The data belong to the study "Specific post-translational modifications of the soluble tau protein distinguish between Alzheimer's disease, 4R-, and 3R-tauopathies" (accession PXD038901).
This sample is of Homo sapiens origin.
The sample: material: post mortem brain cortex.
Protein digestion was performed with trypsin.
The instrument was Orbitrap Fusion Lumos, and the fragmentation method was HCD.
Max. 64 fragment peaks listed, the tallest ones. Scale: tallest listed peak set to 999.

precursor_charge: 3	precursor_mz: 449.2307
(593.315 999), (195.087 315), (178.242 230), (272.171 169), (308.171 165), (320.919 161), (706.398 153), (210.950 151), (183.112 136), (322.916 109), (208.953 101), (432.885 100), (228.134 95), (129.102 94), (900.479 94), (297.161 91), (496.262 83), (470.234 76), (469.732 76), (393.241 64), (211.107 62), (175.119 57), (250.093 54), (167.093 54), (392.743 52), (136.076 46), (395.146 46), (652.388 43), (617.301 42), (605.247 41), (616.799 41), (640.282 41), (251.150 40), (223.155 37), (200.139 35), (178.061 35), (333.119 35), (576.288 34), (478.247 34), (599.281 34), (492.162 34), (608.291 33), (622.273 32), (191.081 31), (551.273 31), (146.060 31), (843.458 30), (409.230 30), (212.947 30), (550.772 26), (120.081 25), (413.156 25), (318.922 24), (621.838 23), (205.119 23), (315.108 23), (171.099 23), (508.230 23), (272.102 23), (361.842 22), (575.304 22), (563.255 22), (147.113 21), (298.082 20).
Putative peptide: LNW(diox)GHIPSHPR
Conf.: probable
PTMs: dioxidation on W3
Molecular formula: C60H88N20O16
Calculated mass: 1344.6687 Da
Matched intensity: 59%
Backbone bonds with an ion: 10 of 10
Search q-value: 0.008
From protein: Basement membrane-specific heparan sulfate proteoglycan core protein (HSPG2, P98160)
Protein's organism: Homo sapiens
Residues whose order the peaks leave open: none
Fragment assignments: 175.119 y1; 272.171 y2; 409.230 y3; 205.119 y3++; 496.262 y4; 593.315 y5; 297.161 y5++; 706.398 y6; 843.458 y7; 900.479 y8; 616.799 y10++; 228.134 b2; 640.282 b5; 478.247 y4-H2O; 575.304 y5-H2O; 576.288 y5-NH3; 550.772 y9-H2O++; 608.291 y10-NH3++; 211.107 b2-NH3; 622.273 b5-H2O; 200.139 a2; 167.093 int GH-CO; 195.087 int GH; 223.155 int HI-CO; 251.150 int HI; 308.171 int GHI; 333.119 int NW(diox); 413.156 int W(diox)GH; 551.273 y9-H2O++ M+1; 617.301 y10++ M+1